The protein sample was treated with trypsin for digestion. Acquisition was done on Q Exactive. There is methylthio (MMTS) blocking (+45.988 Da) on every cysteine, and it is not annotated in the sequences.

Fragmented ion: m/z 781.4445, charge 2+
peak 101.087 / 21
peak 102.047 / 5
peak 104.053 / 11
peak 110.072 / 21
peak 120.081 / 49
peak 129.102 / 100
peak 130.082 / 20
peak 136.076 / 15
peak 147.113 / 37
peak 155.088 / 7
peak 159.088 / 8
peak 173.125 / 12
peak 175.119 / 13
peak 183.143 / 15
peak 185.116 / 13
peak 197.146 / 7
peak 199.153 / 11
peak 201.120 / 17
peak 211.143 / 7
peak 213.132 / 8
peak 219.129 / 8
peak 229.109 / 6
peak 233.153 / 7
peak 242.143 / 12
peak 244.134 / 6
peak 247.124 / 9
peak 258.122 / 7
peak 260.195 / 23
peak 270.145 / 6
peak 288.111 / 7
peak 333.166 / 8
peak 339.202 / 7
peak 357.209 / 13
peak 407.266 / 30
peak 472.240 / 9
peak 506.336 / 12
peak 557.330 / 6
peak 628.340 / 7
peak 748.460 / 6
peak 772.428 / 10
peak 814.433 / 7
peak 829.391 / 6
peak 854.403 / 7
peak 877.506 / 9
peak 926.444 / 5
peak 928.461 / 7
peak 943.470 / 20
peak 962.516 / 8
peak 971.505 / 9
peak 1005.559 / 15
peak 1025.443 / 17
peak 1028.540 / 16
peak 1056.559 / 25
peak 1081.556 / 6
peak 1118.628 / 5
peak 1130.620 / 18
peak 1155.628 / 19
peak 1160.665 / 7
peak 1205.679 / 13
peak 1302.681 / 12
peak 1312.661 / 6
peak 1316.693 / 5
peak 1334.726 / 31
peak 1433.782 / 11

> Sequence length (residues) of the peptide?
Residue count: 13.

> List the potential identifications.
1. KVESLQEEIVFLK | confident, 99%

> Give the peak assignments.
147.113 y1, 260.195 y2, 407.266 y3, 506.336 y4, 748.460 y6, 877.506 y7, 1005.559 y8, 1118.628 y9, 1205.679 y10, 1334.726 y11, 1433.782 y12, 357.209 b3, 557.330 b5, 814.433 b7, 943.470 b8, 472.240 b8++, 1056.559 b9, 1155.628 b10, 1302.681 b11, 129.102 y1-H2O, 1316.693 y11-H2O, 211.143 b2-NH3, 339.202 b3-H2O, 926.444 b8-NH3, 772.428 parent-H2O++, 120.081 Imm-F

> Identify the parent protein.
Vimentin (vimentin, Q49MC0), residues 15 to 27 (other genes whose proteins hold it: 1).